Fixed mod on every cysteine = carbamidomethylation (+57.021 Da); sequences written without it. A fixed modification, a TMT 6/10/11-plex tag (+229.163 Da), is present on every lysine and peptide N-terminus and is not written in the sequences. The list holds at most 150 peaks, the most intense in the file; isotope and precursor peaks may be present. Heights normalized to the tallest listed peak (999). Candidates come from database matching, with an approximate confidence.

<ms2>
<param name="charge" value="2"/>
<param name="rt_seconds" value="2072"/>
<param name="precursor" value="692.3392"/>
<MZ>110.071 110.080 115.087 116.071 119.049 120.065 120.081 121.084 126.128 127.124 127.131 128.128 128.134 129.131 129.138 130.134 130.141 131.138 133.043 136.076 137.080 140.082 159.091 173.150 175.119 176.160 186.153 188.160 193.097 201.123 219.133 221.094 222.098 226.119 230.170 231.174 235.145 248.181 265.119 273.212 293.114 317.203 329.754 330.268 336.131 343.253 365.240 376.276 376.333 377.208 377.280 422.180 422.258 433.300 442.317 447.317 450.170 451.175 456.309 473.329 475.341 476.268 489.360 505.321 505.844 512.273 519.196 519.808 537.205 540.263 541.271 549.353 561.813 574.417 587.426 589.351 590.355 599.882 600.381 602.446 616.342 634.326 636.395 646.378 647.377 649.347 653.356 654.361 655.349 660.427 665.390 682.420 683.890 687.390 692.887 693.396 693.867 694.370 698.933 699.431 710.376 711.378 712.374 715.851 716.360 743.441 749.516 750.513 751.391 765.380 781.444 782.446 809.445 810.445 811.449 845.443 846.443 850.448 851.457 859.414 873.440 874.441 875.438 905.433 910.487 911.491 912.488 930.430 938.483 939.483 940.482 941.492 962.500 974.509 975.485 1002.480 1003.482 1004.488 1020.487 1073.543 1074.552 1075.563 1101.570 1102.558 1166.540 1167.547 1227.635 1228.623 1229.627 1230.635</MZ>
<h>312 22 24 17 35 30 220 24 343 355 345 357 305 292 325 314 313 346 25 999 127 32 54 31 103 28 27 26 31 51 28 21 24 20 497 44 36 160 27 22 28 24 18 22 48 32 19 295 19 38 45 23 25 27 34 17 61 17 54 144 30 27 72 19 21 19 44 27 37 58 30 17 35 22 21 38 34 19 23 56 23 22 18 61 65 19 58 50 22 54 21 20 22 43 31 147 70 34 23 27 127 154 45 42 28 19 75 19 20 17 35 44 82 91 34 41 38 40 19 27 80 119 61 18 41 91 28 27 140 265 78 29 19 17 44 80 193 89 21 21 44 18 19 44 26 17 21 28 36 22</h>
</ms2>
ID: M[+15.9949]YLGYEYVT
Certainty: good, 90%
Modified residues: oxidation on M1; Formula: C62[13C]4H95N10[15N]O19S; Calculated mass: 1382.6631 Da; Precursor error: +0.5 ppm; Matched intensity: 52%; Backbone bonds with an ion: 8 of 8; Source protein: Serotransferrin (TF, P02787); Residues: 332-340
Fragment annotation:
120.065	y1
126.128	reporter ion
127.124	reporter ion
127.131	reporter ion
128.128	reporter ion
128.134	reporter ion
129.131	reporter ion
129.138	reporter ion
130.134	reporter ion
130.141	reporter ion
131.138	reporter ion
136.076	imm. Y
137.080	imm. Y isotope
201.123	y2-H2O
219.133	y2
230.170	whole tag
231.174	whole tag isotope
377.208	b1
476.268	b2-CH4SO
512.273	a2
540.263	b2
589.351	b3-CH4SO
646.378	b4-CH4SO
653.356	b3
654.361	b3 isotope
710.376	b4
809.445	b5-CH4SO
845.443	a5
846.443	a5 isotope
873.440	b5
938.483	b6-CH4SO
1002.480	b6

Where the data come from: The sample comes from Homo sapiens. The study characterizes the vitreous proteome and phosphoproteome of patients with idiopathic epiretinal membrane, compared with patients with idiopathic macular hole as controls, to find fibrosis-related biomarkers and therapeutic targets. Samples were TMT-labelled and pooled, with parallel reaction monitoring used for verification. Digested with trypsin. Fragmentation: HCD; instrument: Orbitrap Exploris 480.